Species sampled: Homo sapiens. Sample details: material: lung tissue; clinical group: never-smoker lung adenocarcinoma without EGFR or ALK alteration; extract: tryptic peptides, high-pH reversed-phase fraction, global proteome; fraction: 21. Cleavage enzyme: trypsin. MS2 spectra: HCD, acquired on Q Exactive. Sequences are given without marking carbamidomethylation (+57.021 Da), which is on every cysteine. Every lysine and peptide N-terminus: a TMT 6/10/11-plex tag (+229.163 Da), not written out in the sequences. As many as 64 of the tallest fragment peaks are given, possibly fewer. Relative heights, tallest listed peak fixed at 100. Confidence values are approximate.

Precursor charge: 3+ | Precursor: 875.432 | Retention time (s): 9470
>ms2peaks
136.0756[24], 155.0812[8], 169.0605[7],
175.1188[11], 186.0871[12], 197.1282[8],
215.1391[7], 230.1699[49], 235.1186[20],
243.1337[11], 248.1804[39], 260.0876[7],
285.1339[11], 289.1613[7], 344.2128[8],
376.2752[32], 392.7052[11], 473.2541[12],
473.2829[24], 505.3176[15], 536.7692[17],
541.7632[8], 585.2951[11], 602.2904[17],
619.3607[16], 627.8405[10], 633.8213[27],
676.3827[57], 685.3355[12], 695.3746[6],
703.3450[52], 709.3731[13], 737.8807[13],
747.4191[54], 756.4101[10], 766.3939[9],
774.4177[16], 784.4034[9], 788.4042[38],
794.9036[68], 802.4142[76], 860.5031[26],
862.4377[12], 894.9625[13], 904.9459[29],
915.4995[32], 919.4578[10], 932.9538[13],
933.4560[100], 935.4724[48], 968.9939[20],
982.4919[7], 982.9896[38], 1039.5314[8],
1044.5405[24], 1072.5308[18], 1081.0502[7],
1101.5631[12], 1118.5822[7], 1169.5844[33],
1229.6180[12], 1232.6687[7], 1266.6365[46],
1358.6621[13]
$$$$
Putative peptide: NEETVLEGQEPPHFWEALGGR
Est. probability: 0.99
Modifications: only the fixed ones; Monoisotopic mass: 2623.2870 Da; Bond coverage: 16 of 20; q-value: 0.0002
Fragment matches: 175.12: y1, 289.16: y3, 473.28: y5, 788.40: y7, 935.47: y8, 1072.53: y9, 536.77: y9++, 1169.58: y10, 585.30: y10++, 1266.64: y11, 633.82: y11++, 344.21: b1, 473.25: b2, 703.35: b4, 802.41: b5, 915.50: b6, 1044.54: b7, 1101.56: b8, 1229.62: b9, 1358.66: b10, 685.34: b4-H2O, 784.40: b5-H2O, 774.42: a5, 186.09: internal GQ, 215.14: internal LE-CO, 235.12: internal PH, 243.13: internal LE, 285.13: internal HF, 230.17: tag ion